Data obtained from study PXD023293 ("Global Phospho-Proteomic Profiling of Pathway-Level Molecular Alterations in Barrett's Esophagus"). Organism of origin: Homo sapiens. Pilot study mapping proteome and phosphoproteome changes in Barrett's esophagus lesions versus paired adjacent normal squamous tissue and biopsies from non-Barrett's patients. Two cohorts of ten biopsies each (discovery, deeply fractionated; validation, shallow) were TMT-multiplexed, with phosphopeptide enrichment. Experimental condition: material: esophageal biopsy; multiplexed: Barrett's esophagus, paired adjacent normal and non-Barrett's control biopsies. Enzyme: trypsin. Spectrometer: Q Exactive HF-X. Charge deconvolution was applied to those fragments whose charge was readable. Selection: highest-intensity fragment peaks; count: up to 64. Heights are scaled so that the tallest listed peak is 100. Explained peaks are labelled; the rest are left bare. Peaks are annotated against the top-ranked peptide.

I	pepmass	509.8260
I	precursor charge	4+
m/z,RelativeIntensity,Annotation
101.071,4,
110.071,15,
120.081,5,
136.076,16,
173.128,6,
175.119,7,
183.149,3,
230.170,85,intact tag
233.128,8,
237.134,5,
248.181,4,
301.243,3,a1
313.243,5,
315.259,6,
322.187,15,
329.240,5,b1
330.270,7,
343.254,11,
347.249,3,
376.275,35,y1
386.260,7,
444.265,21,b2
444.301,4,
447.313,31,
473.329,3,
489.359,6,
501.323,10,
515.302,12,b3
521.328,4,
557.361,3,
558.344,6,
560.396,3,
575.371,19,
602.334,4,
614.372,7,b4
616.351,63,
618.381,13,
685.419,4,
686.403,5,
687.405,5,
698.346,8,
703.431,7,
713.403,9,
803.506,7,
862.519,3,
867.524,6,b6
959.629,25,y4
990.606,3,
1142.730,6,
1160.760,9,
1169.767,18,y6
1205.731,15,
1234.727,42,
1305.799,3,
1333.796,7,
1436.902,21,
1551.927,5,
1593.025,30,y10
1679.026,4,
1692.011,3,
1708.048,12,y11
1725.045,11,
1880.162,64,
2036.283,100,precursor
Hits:
- [+229.1629]-VN[+0.9840]AVPRPIPEK[+229.1629]K[+229.1629] (prob. 99%)
Modified residues: a TMT 6/10/11-plex tag on the N-terminus, deamidation on N2, a TMT 6/10/11-plex tag on K11 and a TMT 6/10/11-plex tag on K12; Error: -0.7 ppm; Cleavages seen: 7 of 11; Protein: Transmembrane 9 superfamily member 3 (TM9SF3, Q9HD45); Species: Homo sapiens